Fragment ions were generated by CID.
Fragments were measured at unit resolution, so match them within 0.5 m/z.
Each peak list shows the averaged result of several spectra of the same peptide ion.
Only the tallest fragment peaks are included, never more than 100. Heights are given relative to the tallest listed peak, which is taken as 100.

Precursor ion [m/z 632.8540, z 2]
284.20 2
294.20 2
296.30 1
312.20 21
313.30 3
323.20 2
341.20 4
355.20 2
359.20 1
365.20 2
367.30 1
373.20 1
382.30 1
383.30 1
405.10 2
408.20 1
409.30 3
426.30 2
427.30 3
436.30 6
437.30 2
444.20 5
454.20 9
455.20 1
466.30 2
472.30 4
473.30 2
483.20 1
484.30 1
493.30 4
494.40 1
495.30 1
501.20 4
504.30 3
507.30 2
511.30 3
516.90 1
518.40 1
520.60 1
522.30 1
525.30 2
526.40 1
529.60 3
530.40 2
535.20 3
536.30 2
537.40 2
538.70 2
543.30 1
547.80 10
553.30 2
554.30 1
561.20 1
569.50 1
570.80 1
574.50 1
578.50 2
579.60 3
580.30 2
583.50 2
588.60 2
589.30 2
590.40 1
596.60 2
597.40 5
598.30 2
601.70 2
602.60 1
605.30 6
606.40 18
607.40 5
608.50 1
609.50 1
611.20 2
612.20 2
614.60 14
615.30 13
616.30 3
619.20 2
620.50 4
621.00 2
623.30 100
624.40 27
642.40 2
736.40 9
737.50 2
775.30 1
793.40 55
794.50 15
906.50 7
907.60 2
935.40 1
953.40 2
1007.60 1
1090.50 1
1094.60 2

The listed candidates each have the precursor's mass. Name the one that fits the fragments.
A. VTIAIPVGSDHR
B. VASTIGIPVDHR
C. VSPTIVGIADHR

Answer: B

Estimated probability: 99%
Peak identities: 294.20: y2-H2O; 312.20: y2; 341.20: b4-H2O; 427.30: y3; 444.20: a5; 454.20: b5-H2O; 455.20: b5-H2O 13C; 472.30: b5; 504.30: y9++; 511.30: b6-H2O; 547.80: y10++; 583.50: y11++; 605.30: y5-H2O; 606.40: y5-NH3; 607.40: y5-NH3 13C; 623.30: y5; 736.40: y6; 737.50: y6 13C; 793.40: y7; 794.50: y7 13C; 906.50: y8; 907.60: y8 13C